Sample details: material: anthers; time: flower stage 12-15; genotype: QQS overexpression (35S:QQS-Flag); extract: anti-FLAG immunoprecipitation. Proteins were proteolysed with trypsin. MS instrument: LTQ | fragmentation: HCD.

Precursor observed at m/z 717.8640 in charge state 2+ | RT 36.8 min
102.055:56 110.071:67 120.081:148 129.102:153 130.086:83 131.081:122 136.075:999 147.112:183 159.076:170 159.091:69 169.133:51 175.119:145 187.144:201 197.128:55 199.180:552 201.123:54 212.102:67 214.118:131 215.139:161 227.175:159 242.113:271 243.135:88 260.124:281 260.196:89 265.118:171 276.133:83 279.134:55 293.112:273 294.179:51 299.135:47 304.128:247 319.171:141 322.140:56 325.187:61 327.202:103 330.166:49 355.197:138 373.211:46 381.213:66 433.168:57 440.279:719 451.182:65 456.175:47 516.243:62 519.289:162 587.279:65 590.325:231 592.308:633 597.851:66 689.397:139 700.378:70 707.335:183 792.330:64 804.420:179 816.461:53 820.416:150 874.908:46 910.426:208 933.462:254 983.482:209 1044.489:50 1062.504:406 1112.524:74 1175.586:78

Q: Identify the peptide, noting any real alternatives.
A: SATIEEDVASISGR, 90%

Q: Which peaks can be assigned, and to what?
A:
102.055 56 imm. E
110.071 67 ?
120.081 148 ?
129.102 153 ?
130.086 83 ?
131.081 122 a2
136.075 999 ?
147.112 183 ?
159.076 170 b2
159.091 69 ?
169.133 51 ?
175.119 145 y1
187.144 201 ?
197.128 55 ?
199.180 552 ?
201.123 54 ?
212.102 67 ?
214.118 131 ?
215.139 161 ?
227.175 159 ?
242.113 271 b3-H2O
243.135 88 ?
260.124 281 b3
260.196 89 ?
265.118 171 ?
276.133 83 ?
279.134 55 ?
293.112 273 ?
294.179 51 ?
299.135 47 ?
304.128 247 ?
319.171 141 y3
322.140 56 ?
325.187 61 ?
327.202 103 ?
330.166 49 ?
355.197 138 b4-H2O
373.211 46 b4
381.213 66 ?
433.168 57 ?
440.279 719 ?
451.182 65 ?
456.175 47 ?
516.243 62 ?
519.289 162 y5
587.279 65 ?
590.325 231 y6
592.308 633 ?
597.851 66 ?
689.397 139 y7
700.378 70 ?
707.335 183 ?
792.330 64 ?
804.420 179 y8
816.461 53 ?
820.416 150 ?
874.908 46 ?
910.426 208 ?
933.462 254 y9
983.482 209 ?
1044.489 50 y10-H2O
1062.504 406 y10
1112.524 74 ?
1175.586 78 y11

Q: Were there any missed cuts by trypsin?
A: The peptide contains none.

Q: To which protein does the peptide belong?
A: Guanine nucleotide exchange factor SPIKE 1 (SPK1, Q8SAB7), residues 89 to 102 (other genes whose proteins hold it: 3).

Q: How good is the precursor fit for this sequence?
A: That is an error of +9.5 ppm, since the calculated m/z is 717.8572.

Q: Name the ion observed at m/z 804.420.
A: m/z 804.420 is identified as y8, representing the last 8 residues (DVASISGR), charge 1+.